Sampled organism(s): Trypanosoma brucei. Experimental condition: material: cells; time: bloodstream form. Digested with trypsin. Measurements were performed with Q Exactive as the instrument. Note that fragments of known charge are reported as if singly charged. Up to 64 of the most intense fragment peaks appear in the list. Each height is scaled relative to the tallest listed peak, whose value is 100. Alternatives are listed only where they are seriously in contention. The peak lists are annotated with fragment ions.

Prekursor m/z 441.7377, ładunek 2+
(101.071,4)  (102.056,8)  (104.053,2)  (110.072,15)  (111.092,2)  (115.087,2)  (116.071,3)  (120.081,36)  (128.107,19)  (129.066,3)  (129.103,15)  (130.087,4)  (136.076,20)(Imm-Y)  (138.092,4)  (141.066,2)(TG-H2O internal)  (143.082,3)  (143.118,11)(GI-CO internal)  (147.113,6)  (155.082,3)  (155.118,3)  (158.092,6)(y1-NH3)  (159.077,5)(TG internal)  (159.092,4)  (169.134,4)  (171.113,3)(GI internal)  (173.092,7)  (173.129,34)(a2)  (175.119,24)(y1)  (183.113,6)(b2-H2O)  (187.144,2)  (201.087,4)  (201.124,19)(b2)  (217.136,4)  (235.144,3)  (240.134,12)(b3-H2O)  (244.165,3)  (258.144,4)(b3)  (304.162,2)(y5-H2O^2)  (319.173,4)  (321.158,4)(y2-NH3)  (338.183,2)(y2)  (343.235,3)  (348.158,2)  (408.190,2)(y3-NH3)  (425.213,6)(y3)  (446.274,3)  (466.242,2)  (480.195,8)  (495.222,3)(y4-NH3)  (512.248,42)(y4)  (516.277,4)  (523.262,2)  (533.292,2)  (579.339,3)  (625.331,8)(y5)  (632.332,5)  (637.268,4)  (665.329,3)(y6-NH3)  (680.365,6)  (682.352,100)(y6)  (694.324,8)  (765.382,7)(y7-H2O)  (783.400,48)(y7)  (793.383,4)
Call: VTGISSYR
Match probability: 0.99
Chemical formula: C38H63N11O13 | Calculated mass: 881.4607 Da | Share of listed intensity explained: 63% | Bonds covered: 7 of 7 | Protein's organism: Trypanosoma brucei